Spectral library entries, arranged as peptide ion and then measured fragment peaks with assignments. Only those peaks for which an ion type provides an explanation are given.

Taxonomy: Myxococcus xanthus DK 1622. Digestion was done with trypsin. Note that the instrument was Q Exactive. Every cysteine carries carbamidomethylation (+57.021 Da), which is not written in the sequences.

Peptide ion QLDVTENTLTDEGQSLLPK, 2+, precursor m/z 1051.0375
244.166: 1.000 "y2", 1087.562: 0.511 "y10", 357.178: 0.469 "b3", 1645.830: 0.421 "y15", 214.155: 0.376 "a2", 1415.742: 0.314 "y13"
1200.648: 0.279 "y11", 1301.693: 0.250 "y12", 1544.782: 0.249 "y14", 540.269: 0.245 "b5-NH3", 871.488: 0.244 "y8", 357.248: 0.235 "y3"
339.167: 0.234 "b3-H2O", 242.150: 0.234 "b2", 340.149: 0.227 "b3-NH3", 1042.030: 0.212 "parent-H2O(2+)", 986.518: 0.212 "y9", 225.123: 0.179 "b2-NH3"
742.445: 0.166 "y7", 557.367: 0.164 "y5", 226.154: 0.143 "y2-H2O", 147.113: 0.141 "y1", 884.405: 0.140 "b8-NH3", 1859.938: 0.134 "y17"
456.247: 0.131 "b4", 439.220: 0.126 "b4-NH3", 438.230: 0.126 "b4-H2O", 330.167: 0.112 "int(VTE)", 1398.705: 0.089 "y13-NH3", 1744.897: 0.087 "y16"
428.251: 0.080 "a4", 539.281: 0.079 "b5-H2O", 1839.885: 0.079 "b17-H2O", 345.140: 0.078 "int(TEN)"
Posterior probability: 0.99

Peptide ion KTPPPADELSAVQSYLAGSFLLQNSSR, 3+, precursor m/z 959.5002
1108.575: 1.000 "y10", 1179.612: 0.670 "y11", 704.368: 0.401 "y6", 591.285: 0.328 "y5", 1292.697: 0.290 "y12", 817.452: 0.286 "y7"
1051.553: 0.259 "y9", 463.226: 0.249 "y4", 964.521: 0.246 "y8", 1206.634: 0.195 "b12", 702.361: 0.172 "b14-H2O(2+)", 1107.569: 0.171 "b11"
349.183: 0.151 "y3", 711.367: 0.122 "b14(2+)", 783.893: 0.122 "b15-H2O(2+)", 1542.792: 0.109 "y14", 478.230: 0.108 "int(VQSY)", 230.150: 0.101 "b2"
849.441: 0.094 "b16(2+)", 1091.551: 0.089 "y10-NH3", 792.899: 0.088 "b15(2+)", 1455.761: 0.087 "y13", 262.151: 0.083 "y2", 1162.592: 0.076 "y11-NH3"
545.282: 0.074 "b11-H2O(2+)", 603.821: 0.074 "b12(2+)", 667.851: 0.068 "b13(2+)", 884.961: 0.066 "b17(2+)", 949.496: 0.062 "b9", 1334.691: 0.057 "b13"
554.288: 0.056 "b11(2+)", 228.134: 0.052 "int(VQ)"
Posterior probability: 0.99